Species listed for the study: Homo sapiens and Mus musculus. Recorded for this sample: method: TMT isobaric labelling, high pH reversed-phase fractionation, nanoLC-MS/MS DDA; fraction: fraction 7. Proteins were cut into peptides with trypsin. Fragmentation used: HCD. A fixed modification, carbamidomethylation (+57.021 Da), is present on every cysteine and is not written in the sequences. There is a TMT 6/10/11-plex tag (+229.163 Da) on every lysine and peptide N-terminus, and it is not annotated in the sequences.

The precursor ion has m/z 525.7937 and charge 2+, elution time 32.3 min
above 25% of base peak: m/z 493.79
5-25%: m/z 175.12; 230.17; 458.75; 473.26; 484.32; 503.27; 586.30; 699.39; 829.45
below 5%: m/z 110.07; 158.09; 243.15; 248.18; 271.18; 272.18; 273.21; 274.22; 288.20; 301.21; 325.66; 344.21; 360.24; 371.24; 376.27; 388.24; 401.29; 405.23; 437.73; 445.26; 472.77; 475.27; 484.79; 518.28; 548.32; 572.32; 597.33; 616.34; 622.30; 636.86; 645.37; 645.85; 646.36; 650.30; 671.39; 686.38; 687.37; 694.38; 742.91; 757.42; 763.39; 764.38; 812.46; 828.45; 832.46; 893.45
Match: ASDM[+15.9949]LIR
Probability: 0.99
Mods: oxidation on M4
Formula: C41[13C]4H80N11[15N]O14S
Monoisotopic mass: 1049.5742 Da
Error: -1.3 ppm
Precursor neutral mass: 1049.573 Da
Residues the ladder does not order: none
Peak labels: 158.09 -> y1-NH3; 175.12 -> y1; 230.17 -> tag ion; 271.18 -> y2-NH3; 273.21 -> a1; 288.20 -> y2; 301.21 -> b1; 360.24 -> a2; 388.24 -> b2; 401.29 -> y3; 475.27 -> a3; 484.32 -> y4-CH4SO; 493.79 -> precursor-CH4SO++; 503.27 -> b3; 548.32 -> y4; 586.30 -> b4-CH4SO; 650.30 -> b4; 686.38 -> y6-CH4SO; 699.39 -> b5-CH4SO; 763.39 -> b5